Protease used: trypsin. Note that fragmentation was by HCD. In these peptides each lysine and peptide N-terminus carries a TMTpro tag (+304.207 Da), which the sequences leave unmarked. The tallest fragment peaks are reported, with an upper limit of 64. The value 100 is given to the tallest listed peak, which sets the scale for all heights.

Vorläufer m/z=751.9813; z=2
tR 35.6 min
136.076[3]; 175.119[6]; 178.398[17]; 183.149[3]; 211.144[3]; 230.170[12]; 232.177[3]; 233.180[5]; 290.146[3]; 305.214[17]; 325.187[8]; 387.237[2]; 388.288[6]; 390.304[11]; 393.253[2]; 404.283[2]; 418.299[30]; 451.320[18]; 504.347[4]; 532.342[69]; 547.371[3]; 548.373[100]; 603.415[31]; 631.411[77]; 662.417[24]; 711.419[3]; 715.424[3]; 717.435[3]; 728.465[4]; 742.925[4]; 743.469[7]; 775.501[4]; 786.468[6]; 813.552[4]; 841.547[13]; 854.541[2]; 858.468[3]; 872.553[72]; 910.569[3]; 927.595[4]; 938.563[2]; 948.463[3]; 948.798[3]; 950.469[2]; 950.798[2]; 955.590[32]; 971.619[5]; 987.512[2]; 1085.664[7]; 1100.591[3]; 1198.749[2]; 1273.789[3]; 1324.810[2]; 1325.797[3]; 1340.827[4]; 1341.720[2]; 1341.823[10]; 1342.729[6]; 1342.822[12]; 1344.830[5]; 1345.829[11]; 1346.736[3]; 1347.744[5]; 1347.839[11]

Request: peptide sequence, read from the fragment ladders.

With a charge of 2+, the precursor at m/z 751.9813 amounts to 1501.948 Da as a neutral molecule.

y series, C-terminal residue first, counted from water plus a proton (19.018):
y1 451.320: +432.302 = K(+304.21)
y2 548.373: +97.053 = P
y3 662.417: +114.044 = N
y4 775.501: +113.084 = L/I
y5 872.553: +97.052 = P
y6 971.619: +99.066 = V
y7 1085.664: +114.045 = N
From the last y ion to the whole peptide (MH+): 417.29 = L/I with the terminal +304.21

b ladder as read from the N-terminus, with a proton (1.007) as the base:
b1 418.299: +417.292 = L/I with the terminal +304.21
b2 532.342: +114.043 = N
b3 631.411: +99.069 = V
b4 728.465: +97.054 = P
b5 841.547: +113.082 = L/I
b6 955.590: +114.043 = N
Going from the last b ion to the whole peptide (MH+ minus water): 529.35 = possibly K(+304.21) + P

With a calculated mass of 1501.948 Da, LNVPLNPK is the matched peptide. These steps cannot tell L from I.

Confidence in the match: confident
Fragment assignments: y2 = 548.373, b3 = 631.411, y5 = 872.553, b2 = 532.342, b6 = 955.590, a3 = 603.415, b1 = 418.299, y3 = 662.417, y1 = 451.320, intact tag = 305.214, b5 = 841.547, a1 = 390.304, internal PLN = 325.187, y7 = 1085.664, precursor-NH3(2+) = 743.469, y6 = 971.619, y4 = 775.501, a2 = 504.347, b4 = 728.465, a6 = 927.595, a5 = 813.552, internal PL-CO = 183.149, internal PL = 211.144, b6-NH3 = 938.563